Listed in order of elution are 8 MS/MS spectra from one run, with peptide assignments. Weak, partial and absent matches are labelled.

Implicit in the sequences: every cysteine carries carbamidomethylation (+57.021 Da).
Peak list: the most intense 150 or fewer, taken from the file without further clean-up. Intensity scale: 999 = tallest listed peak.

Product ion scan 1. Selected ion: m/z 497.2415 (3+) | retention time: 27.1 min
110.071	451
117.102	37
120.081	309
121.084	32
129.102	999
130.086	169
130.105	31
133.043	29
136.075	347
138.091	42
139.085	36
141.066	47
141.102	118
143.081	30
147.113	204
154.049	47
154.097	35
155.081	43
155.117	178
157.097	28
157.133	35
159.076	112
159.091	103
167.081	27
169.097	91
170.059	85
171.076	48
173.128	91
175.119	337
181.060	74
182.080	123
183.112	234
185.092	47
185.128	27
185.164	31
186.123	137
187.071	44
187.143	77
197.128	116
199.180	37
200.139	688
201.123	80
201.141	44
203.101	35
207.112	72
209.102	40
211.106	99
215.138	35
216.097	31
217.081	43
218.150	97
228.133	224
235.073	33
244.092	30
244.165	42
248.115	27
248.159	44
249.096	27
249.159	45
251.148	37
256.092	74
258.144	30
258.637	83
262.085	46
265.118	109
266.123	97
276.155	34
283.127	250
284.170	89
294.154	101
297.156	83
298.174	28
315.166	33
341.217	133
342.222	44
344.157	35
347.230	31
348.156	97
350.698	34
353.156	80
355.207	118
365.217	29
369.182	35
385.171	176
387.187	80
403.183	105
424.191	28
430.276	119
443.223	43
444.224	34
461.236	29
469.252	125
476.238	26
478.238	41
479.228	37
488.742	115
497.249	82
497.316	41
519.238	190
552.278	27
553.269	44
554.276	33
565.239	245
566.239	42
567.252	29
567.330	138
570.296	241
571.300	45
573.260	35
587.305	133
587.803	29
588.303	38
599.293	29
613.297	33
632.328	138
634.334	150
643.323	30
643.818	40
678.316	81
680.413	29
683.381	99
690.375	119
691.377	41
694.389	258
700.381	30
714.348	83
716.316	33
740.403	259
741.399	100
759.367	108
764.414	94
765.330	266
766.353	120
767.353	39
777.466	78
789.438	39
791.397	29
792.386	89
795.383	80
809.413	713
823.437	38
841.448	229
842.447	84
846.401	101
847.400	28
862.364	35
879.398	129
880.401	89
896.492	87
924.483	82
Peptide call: NLGESM[Oxidation]TGITNHAK via the M+1 peak (very high)
Ion assignments:
110.071: immonium H
129.102: y_1-H2O
130.086: y_1-NH3
130.105: y_1-H2O M+1
147.113: y_1
200.139: a_2
201.123: y_2-NH3
201.141: a_2 M+1
211.106: b_2-NH3
218.150: y_2
228.133: b_2
353.156: internal TNH
355.207: y_3
387.187: internal LGES
424.191: internal TNHA
469.252: y_4
553.269: y_5-NH3
554.276: y_5-NH3 M+1
570.296: y_5
571.300: y_5 M+1
683.381: y_6
740.403: y_7
741.399: y_7 M+1
823.437: y_8-H2O
841.448: y_8
842.447: y_8 M+1
924.483: y_9-CH4SO

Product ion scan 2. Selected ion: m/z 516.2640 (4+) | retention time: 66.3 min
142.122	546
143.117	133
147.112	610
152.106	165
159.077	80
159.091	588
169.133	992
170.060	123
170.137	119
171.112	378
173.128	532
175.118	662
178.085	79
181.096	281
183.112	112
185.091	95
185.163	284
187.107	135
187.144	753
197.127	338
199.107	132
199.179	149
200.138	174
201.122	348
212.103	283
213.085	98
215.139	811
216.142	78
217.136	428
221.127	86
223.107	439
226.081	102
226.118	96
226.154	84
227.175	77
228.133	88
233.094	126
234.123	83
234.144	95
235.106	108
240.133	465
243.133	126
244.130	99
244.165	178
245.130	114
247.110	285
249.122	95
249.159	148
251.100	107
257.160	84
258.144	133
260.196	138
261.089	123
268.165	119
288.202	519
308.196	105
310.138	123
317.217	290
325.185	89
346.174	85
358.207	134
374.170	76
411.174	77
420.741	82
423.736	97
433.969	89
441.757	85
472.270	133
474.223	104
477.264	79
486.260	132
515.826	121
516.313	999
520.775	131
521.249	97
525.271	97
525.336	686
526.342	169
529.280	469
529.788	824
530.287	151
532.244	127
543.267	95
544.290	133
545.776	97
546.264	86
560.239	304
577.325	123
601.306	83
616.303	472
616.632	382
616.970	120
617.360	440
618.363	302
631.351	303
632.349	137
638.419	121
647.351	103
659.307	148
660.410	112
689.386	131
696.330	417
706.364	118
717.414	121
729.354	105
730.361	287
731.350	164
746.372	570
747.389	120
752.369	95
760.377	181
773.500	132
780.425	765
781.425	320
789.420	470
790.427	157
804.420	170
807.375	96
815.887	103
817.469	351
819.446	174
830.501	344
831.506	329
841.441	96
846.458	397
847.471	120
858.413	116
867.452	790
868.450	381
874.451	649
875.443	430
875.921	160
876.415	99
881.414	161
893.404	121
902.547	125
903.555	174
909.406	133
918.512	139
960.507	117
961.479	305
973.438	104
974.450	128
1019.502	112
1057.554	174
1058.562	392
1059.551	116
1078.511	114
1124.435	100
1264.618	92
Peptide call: LTPTEKEDCIKDWQGIK via the M+1 peak (very high)
Ion assignments:
147.112: y_1
159.091: immonium W
187.144: a_2
197.127: b_2-H2O
215.139: b_2
216.142: b_2 M+1
260.196: y_2
317.217: y_3
616.303: y_15³⁺
616.632: y_15³⁺ M+1
616.970: y_15³⁺ M+2
631.351: y_5
632.349: y_5 M+1
696.330: y_11²⁺
729.354: y_6-NH3
730.361: y_6-NH3 M+1
746.372: y_6
760.377: y_12²⁺
815.887: y_13-H2O²⁺

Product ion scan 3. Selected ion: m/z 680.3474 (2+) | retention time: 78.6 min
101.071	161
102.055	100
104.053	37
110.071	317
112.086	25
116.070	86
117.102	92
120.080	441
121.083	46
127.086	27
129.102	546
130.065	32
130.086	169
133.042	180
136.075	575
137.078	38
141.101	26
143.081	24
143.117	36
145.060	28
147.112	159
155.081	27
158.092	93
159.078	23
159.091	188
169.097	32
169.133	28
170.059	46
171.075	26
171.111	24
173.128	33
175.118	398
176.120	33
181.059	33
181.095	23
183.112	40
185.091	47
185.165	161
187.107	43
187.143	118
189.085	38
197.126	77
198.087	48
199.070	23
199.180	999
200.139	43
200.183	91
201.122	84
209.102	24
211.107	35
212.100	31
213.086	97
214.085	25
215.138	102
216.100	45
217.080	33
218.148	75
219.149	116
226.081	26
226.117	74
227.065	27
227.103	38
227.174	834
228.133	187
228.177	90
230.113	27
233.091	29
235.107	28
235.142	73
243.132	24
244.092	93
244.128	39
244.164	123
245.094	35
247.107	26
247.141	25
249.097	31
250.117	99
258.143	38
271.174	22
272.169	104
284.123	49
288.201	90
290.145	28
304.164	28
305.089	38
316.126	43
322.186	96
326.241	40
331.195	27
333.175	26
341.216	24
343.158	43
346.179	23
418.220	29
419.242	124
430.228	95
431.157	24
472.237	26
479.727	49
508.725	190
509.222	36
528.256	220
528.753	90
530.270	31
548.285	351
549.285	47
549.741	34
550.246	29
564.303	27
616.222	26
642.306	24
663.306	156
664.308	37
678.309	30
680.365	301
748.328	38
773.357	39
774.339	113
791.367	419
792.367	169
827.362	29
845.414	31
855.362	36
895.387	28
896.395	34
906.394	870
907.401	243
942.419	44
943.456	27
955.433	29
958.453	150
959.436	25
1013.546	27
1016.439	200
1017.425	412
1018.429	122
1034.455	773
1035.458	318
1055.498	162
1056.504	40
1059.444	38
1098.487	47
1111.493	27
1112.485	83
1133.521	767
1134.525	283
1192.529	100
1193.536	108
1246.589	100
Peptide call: LLVQN[Deamidated]QDEMLR (very high)
Ion assignments:
101.071: immonium Q
102.055: immonium E
104.053: immonium M
112.086: immonium R-NH3
158.092: y_1-NH3
175.118: y_1
176.120: y_1 M+1
199.180: a_2
200.139: internal VQ-CO
200.183: a_2 M+1
227.174: b_2
228.133: internal VQ
228.177: b_2 M+1
244.092: internal QN[Deamidated]
245.094: internal QN[Deamidated] M+1
271.174: y_2-NH3
288.201: y_2
326.241: b_3
341.216: internal LVQ
343.158: internal VQN[Deamidated]
419.242: y_3
508.725: y_8-H2O²⁺
509.222: y_8-H2O²⁺ M+1
530.270: y_4-H2O
548.285: y_4
549.285: y_4 M+1
663.306: y_5
664.308: y_5 M+1
773.357: y_6-H2O
774.339: y_6-NH3
791.367: y_6
792.367: y_6 M+1
906.394: y_7
907.401: y_7 M+1
1016.439: y_8-H2O
1017.425: y_8-NH3
1018.429: y_8-NH3 M+1
1034.455: y_8
1035.458: y_8 M+1
1133.521: y_9
1134.525: y_9 M+1

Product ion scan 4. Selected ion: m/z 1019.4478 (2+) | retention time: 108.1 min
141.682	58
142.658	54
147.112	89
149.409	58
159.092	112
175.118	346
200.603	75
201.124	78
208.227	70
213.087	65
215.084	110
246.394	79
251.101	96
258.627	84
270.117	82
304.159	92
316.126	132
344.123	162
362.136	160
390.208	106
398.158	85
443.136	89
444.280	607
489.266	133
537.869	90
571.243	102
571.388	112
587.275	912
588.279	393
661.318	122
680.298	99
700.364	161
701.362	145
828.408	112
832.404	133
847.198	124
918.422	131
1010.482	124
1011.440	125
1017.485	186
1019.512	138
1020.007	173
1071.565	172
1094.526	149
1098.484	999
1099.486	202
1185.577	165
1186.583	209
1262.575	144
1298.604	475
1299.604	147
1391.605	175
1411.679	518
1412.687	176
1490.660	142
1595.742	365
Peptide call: DYECNGIDEIQLPGEER via the M+1 peak (moderate); alternatively DYECN[Deamidated]GIDEIQLPGEER (very low)
Ion assignments for the first candidate:
175.118: y_1
251.101: a_2
304.159: y_2
587.275: y_5
588.279: y_5 M+1
700.364: y_6
701.362: y_6 M+1
828.408: y_7
1185.577: y_10
1186.583: y_10 M+1

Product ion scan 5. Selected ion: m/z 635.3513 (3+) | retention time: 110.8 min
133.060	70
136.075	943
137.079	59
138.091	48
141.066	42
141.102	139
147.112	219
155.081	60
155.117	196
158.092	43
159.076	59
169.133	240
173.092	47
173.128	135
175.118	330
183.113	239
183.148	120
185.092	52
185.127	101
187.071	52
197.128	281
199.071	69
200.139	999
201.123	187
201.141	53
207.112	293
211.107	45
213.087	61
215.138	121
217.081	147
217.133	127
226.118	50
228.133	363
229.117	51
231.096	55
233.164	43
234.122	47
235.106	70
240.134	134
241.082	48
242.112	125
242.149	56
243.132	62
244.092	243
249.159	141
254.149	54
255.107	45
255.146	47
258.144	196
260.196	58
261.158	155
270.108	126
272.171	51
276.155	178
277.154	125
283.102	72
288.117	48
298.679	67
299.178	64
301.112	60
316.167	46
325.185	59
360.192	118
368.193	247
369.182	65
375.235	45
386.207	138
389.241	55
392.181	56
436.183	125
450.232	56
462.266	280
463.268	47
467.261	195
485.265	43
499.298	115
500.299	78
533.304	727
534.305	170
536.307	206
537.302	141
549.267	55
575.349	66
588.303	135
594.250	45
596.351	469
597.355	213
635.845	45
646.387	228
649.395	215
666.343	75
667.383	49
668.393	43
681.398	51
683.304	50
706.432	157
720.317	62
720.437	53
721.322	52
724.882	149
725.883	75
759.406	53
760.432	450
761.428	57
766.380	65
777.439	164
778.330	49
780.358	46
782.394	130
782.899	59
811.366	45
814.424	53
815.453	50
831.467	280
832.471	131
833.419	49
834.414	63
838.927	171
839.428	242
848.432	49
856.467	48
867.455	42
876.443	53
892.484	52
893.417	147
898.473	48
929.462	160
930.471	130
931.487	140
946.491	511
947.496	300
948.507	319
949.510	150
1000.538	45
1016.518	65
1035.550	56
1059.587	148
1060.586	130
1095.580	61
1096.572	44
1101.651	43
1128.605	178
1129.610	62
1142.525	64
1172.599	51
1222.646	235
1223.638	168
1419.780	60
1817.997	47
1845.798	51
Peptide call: NLGTVPVYLDANLASTVR via the M+1 peak (very high)
Ion assignments:
136.075: immonium Y
137.079: immonium Y M+1
158.092: y_1-NH3
175.118: y_1
200.139: a_2
201.141: a_2 M+1
211.107: b_2-NH3
228.133: b_2
240.134: internal GTV-H2O
258.144: internal GTV
301.112: internal DAN
360.192: internal PVY
368.193: b_4-H2O
369.182: b_4-NH3
375.235: y_3
386.207: b_4
392.181: internal YLD
462.266: y_4
463.268: y_4 M+1
467.261: b_5-H2O
485.265: b_5
533.304: y_5
534.305: y_5 M+1
588.303: internal PVYLD
646.387: y_6
681.398: b_7
759.406: y_14²⁺
760.432: y_7
761.428: y_7 M+1
831.467: y_8
832.471: y_8 M+1
929.462: y_9-NH3
930.471: y_9-NH3 M+1
946.491: y_9
947.496: y_9 M+1
948.507: y_9 M+2
949.510: y_9 M+3
1059.587: y_10
1060.586: y_10 M+1
1222.646: y_11

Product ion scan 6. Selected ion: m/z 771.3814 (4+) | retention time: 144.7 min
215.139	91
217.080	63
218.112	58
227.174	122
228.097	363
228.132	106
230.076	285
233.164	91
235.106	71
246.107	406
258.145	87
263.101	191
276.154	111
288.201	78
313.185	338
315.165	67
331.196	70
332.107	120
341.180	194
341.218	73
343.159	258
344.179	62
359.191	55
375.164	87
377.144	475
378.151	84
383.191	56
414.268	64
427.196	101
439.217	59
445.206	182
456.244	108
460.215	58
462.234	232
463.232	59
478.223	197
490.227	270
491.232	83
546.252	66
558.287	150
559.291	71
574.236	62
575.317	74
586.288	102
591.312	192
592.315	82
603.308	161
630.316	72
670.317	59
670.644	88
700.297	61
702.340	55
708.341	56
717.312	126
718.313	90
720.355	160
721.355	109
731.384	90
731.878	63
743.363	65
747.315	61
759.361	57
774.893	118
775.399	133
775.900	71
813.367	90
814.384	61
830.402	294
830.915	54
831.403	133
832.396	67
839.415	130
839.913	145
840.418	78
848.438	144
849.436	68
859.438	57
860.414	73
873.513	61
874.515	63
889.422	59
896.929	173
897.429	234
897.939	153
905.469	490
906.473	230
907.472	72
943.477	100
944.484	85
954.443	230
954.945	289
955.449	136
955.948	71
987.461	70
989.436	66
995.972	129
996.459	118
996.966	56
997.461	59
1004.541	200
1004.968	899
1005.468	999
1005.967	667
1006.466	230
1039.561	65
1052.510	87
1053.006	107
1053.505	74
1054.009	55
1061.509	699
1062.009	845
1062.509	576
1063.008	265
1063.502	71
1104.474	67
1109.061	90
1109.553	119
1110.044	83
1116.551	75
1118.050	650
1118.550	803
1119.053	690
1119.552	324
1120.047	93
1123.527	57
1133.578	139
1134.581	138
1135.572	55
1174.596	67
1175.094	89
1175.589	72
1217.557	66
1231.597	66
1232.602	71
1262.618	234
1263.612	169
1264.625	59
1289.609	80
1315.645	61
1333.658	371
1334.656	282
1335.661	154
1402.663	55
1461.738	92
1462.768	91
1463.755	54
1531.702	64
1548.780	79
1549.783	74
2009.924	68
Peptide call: SGTIFDNILITDDESKAEEVGKELW[Oxidation]EK (moderate)
Ion assignments:
215.139: internal TI
217.080: internal TD
218.112: a_3
227.174: internal IL
228.097: b_3-H2O
228.132: internal NI
230.076: internal DN
235.106: internal FD-CO
246.107: b_3
258.145: y_2-H2O
263.101: internal FD
276.154: y_2
315.165: internal GKE
331.196: a_4
332.107: internal TDD
341.180: b_4-H2O
341.218: internal NIL
343.159: internal DNI
359.191: b_4
377.144: internal FDN
427.196: internal ELW[Oxidation]-H2O
445.206: internal ELW[Oxidation]
456.244: internal DNIL
460.215: y_3-H2O
478.223: y_3
490.227: internal IFDN
491.232: internal IFDN M+1
558.287: y_9-H2O²⁺
591.312: y_4
592.315: y_4 M+1
670.317: y_17³⁺
702.340: y_5-H2O
717.312: b_7-H2O
718.313: b_7-H2O M+1
720.355: y_5
721.355: y_5 M+1
731.384: y_12²⁺
774.893: y_13²⁺
775.399: y_13²⁺ M+1
775.900: y_13²⁺ M+2
830.402: b_8-H2O
831.403: b_8-H2O M+1
839.415: y_14²⁺
839.913: y_14²⁺ M+1
840.418: y_14²⁺ M+2
848.438: y_6
849.436: y_6 M+1
896.929: y_15²⁺
897.429: y_15²⁺ M+1
905.469: y_7
906.473: y_7 M+1
907.472: y_7 M+2
943.477: b_9-H2O
944.484: b_9-H2O M+1
954.443: y_16²⁺
954.945: y_16²⁺ M+1
955.449: y_16²⁺ M+2
955.948: y_16²⁺ M+3
996.459: y_17-NH3²⁺
996.966: y_17-NH3²⁺ M+1
997.461: y_17-NH3²⁺ M+2
1004.541: y_8
1004.968: y_17²⁺
1005.468: y_17²⁺ M+1
1005.967: y_17²⁺ M+2
1006.466: y_17²⁺ M+3
1052.510: y_18-H2O²⁺
1053.006: y_18-H2O²⁺ M+1
1053.505: y_18-H2O²⁺ M+2
1054.009: y_18-H2O²⁺ M+3
1061.509: y_18²⁺
1062.009: y_18²⁺ M+1
1062.509: y_18²⁺ M+2
1063.008: y_18²⁺ M+3
1116.551: y_9-NH3
1133.578: y_9
1134.581: y_9 M+1
1174.596: y_20²⁺
1175.094: y_20²⁺ M+1
1175.589: y_20²⁺ M+2
1262.618: y_10
1263.612: y_10 M+1
1264.625: y_10 M+2
1315.645: y_11-H2O
1333.658: y_11
1334.656: y_11 M+1
1335.661: y_11 M+2
1461.738: y_12
1548.780: y_13
1549.783: y_13 M+1

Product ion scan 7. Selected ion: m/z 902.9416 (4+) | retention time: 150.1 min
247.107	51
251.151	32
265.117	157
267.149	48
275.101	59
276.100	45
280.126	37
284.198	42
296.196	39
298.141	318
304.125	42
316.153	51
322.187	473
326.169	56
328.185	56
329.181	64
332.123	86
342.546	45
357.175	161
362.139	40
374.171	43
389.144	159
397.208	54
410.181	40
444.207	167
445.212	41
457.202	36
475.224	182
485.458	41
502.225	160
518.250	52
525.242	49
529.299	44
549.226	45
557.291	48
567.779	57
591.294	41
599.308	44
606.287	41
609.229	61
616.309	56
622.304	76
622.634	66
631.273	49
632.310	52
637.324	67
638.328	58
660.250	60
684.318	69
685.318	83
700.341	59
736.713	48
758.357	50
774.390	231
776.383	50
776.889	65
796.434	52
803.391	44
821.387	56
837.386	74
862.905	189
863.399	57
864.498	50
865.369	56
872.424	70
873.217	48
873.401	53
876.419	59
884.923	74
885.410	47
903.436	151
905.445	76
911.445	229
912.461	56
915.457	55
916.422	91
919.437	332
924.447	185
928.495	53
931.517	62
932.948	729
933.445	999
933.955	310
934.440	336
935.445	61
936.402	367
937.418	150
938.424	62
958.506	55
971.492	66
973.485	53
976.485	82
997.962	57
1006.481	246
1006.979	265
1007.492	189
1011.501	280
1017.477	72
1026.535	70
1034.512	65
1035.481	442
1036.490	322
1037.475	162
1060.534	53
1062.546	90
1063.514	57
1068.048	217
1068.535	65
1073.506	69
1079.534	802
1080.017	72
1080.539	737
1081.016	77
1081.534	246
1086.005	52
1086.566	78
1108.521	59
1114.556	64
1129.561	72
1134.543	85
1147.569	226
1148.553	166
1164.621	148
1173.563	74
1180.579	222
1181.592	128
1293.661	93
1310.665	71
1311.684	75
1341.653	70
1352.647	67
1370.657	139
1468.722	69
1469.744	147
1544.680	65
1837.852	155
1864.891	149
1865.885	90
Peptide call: DVLM[Oxidation]QDFAVVESVFFPSEGSNLTPAHHLSDFR via the M+1 peak (very high)
Ion assignments:
322.187: y_2
328.185: b_3
329.181: internal NLT
457.202: b_4-H2O
475.224: b_4
622.304: y_17³⁺
622.634: y_17³⁺ M+1
637.324: y_5
638.328: y_5 M+1
774.390: y_6
776.383: y_14²⁺
776.889: y_14²⁺ M+1
865.369: b_7
911.445: y_7
924.447: y_17-NH3²⁺
932.948: y_17²⁺
933.445: y_17²⁺ M+1
933.955: y_17²⁺ M+2
936.402: b_8
997.962: y_18-NH3²⁺
1006.481: y_18²⁺
1006.979: y_18²⁺ M+1
1017.477: b_9-H2O
1035.481: b_9
1036.490: b_9 M+1
1079.534: y_9
1080.017: y_19²⁺
1080.539: y_9 M+1
1081.534: y_9 M+2
1129.561: y_20²⁺
1134.543: b_10
1180.579: y_10
1181.592: y_10 M+1
1293.661: y_11
1864.891: y_17
1865.885: y_17 M+1

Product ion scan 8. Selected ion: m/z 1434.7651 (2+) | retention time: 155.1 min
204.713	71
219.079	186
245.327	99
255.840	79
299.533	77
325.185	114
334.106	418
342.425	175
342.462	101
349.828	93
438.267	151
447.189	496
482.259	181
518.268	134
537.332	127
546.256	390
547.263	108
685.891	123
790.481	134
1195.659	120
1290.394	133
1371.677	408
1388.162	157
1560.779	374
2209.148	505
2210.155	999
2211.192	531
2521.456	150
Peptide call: M[Oxidation]ADLVIPGGILVITSPYTFLEEFTPK via the M+1 peak (high)
Ion assignments:
219.079: b_2
325.185: internal IPGG
334.106: b_3
438.267: internal PGGIL
447.189: b_4
482.259: b_5-CH4SO
546.256: b_5
547.263: b_5 M+1
1195.659: b_12
1371.677: y_11

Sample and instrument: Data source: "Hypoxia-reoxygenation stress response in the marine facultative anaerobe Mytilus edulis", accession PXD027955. This sample is of Mytilus edulis origin. Experimental condition: material: digestive gland mitochondria; extract: phosphoprotein enrichment; treatment: hypoxia-reoxygenation (10 min anoxia, 15 min reoxygenation). The digesting enzyme was trypsin. The peptides were measured on Q Exactive.